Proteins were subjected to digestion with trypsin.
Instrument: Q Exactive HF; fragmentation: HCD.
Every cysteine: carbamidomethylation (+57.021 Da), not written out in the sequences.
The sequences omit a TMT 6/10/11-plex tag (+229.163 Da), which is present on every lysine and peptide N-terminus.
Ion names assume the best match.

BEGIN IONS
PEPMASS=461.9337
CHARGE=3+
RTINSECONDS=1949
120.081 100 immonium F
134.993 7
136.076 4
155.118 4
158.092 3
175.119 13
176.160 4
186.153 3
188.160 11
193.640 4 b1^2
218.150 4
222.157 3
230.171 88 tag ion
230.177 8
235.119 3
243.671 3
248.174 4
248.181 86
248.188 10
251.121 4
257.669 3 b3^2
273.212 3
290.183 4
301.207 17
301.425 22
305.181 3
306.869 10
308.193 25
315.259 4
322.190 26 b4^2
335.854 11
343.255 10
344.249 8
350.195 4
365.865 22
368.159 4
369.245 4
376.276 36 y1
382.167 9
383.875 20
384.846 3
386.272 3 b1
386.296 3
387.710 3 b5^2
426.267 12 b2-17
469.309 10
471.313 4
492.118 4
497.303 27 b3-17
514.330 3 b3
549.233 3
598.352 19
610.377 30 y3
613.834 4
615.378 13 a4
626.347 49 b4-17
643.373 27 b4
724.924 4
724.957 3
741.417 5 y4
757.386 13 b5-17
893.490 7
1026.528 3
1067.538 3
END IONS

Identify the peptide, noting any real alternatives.
RGAEMFSK - 0.98

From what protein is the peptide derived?
DCC-interacting protein 13-beta (Appl2, Q8K3G9), residues 213 to 220.

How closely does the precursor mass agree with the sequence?
We calculate m/z 461.9321, so the error is +3.4 ppm.

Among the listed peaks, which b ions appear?
b1, b3, b4 and b5.